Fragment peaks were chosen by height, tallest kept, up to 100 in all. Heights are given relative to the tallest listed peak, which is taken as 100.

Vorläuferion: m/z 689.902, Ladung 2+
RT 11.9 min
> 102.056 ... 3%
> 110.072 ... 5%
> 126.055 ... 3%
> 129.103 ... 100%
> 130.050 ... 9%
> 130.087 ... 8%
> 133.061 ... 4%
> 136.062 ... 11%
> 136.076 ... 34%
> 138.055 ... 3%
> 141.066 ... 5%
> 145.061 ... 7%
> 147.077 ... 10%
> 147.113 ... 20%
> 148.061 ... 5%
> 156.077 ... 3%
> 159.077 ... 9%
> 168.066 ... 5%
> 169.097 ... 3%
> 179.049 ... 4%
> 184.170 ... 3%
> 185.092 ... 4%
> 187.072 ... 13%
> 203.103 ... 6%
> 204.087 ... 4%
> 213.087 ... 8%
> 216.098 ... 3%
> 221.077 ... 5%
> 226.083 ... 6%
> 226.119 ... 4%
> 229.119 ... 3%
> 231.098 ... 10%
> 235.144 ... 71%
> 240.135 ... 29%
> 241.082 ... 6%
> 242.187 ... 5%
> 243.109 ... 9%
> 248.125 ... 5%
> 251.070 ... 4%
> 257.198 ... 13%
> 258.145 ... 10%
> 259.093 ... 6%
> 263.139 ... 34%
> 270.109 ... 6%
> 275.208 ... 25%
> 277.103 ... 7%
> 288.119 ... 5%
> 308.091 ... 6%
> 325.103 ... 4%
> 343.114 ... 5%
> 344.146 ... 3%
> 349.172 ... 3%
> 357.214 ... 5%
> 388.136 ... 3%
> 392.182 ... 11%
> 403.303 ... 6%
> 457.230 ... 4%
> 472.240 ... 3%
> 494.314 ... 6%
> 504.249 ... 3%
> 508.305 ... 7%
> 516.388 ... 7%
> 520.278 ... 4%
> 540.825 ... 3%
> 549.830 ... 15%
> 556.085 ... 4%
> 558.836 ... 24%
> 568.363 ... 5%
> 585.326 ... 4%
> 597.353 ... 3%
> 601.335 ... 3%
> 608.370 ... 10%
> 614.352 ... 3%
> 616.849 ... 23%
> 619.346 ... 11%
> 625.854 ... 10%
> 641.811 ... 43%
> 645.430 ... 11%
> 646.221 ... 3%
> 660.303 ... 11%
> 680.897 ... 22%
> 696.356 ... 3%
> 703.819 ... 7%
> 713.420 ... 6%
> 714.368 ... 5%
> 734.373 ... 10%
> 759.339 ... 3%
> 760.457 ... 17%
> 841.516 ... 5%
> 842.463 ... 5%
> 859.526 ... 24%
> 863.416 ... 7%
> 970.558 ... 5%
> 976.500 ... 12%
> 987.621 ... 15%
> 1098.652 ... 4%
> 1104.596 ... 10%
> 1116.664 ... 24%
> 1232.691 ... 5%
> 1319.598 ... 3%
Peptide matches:
  YVEKVDELKKK [0.99]
Matched intensity: 65%; Cleavages seen: 10 of 10; Organism: Mus musculus; Neutral mass: 1377.789 Da
Peak identities:
ion	m/z
immonium E	102.056
y1-H2O	129.103
y1-NH3	130.087
immonium Y	136.076
y1	147.113
internal VE	229.119
a2	235.144
internal EK-H2O	240.135
internal LK	242.187
y2-H2O	257.198
internal EK	258.145
b2	263.139
y2	275.208
internal VDE	344.146
internal VEK	357.214
b3	392.182
y3	403.303
internal VDEL	457.230
internal EKVD	472.240
y8 2+	494.314
y4	516.388
b4	520.278
y9-H2O 2+	549.830
y9 2+	558.836
b5-H2O	601.335
y10 2+	608.370
b10 2+	616.849
b5	619.346
y5	645.430
precursor-H2O 2+	680.897
b6	734.373
y6	760.457
y7-H2O	841.516
y7	859.526
b7	863.416
b8	976.500
y8	987.621
y9-H2O	1098.652
b9	1104.596
y9	1116.664
b10	1232.691

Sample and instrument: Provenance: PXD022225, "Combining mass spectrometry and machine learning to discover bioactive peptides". The sample material stems from Mus musculus. There was no protease digestion in this experiment. Fragmentation method: HCD.